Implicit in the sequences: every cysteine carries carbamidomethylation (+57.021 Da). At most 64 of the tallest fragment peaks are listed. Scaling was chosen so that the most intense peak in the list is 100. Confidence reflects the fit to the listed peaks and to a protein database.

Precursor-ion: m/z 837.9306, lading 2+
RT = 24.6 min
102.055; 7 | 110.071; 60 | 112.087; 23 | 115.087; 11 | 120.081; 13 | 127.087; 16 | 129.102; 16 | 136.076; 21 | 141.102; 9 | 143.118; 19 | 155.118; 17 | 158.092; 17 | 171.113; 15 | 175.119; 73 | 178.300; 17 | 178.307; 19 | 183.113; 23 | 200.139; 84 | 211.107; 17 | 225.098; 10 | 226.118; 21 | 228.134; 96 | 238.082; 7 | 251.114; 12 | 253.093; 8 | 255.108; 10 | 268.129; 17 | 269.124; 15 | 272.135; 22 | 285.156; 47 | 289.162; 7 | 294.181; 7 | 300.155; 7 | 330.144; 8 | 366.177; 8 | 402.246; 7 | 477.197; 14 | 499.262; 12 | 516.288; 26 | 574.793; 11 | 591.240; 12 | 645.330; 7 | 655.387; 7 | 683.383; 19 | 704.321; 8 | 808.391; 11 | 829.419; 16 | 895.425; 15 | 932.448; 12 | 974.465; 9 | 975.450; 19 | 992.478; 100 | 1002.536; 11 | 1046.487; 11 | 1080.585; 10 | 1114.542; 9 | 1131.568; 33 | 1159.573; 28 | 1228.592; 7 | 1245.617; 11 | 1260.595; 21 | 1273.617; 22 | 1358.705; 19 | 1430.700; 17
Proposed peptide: NLGIERPSYENLNR 99%
Modifications: none
Molecular formula: C71H115N23O24
Mass error: -1.1 ppm
Protein match: Tubulin alpha chain (O3P69_007253, A0AAW0V2A5)
Location: 199-212
Protein's organism: Scylla paramamosain
Order not fixed by the main ion series: N1-L2, I4-E5
Peak labels:
102.06	imm E
112.09	imm R-NH3
136.08	imm Y
143.12	internal LG-CO
158.09	y1-NH3
171.11	internal LG
175.12	y1
200.14	a2
211.11	b2-NH3
228.13	b2
268.13	b3-NH3
272.14	y2-NH3
285.16	b3
289.16	y2
300.16	internal GIE
402.25	y3
477.20	internal PSYE
499.26	y4-NH3
516.29	y4
574.79	y9^2
591.24	internal PSYEN
645.33	y5
655.39	a6
683.38	b6
704.32	internal PSYENL
808.39	y6
829.42	prec-NH3^2
895.43	y7
974.47	y8-H2O
975.45	y8-NH3
992.48	y8
1159.57	b10
1245.62	a11
1260.60	y10-NH3
1273.62	b11
1430.70	y12-NH3

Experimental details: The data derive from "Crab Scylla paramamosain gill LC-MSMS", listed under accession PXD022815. Sample: Scylla paramamosain. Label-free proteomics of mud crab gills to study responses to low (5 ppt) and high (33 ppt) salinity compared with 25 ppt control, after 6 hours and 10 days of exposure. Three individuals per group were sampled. The digesting enzyme was trypsin. The mass spectrometer used was Orbitrap Fusion Lumos, with HCD as the fragmentation method.